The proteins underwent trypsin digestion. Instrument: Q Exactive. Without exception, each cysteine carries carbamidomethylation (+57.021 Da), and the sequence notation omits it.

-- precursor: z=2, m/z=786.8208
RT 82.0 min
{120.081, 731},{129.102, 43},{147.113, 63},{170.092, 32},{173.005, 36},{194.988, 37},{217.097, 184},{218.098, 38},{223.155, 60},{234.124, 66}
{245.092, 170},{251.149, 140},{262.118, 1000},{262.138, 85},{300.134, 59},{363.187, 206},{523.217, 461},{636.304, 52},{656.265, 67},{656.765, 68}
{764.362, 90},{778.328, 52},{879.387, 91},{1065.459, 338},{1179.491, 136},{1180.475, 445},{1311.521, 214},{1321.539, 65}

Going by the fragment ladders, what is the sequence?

Since the precursor at m/z 786.8208 has charge 2+, its neutral mass is 1571.627 Da.

y-ion series, C-terminus onward, starting at 19.018 (water plus a proton):
y1 147.113: +128.095 = K
y2 262.138: +115.025 = D
y3 363.187: +101.049 = T
y4 523.217: +160.030 = C(+57.02)
y5 636.304: +113.087 = L/I
y6 764.362: +128.058 = Q
y7 879.387: +115.025 = D
y 1065.459: +186.072 = a gap that fits W, or A + D, or E + G (order open)
y 1180.475: +115.016 = a gap consistent with D
MH+ exceeds the last y ion by 392.16, corresponding to residues left unassigned

That gives (392.16 Da)(115.016 Da)(186.072 Da)DQLCTDK; these steps do not settle the rest. L is written for L/I.

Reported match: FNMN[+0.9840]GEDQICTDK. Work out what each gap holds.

- FNM: calculated 392.152, observed 392.16
- N[+0.9840]: calculated 115.027, observed 115.016
- GE: calculated 186.064, observed 186.072
Its calculated mass is 1571.623 Da, and the precursor gives 1571.627.

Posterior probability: 98%
Fragment assignments: {"147.113": "y1", "262.138": "y2", "363.187": "y3", "523.217": "y4", "636.304": "y5", "764.362": "y6", "879.387": "y7", "1065.459": "y9", "1180.475": "y10", "656.265": "y11++", "262.118": "b2", "129.102": "y1-H2O", "245.092": "b2-NH3", "234.124": "a2", "120.081": "immonium F", "656.765": "y11++ isotope"}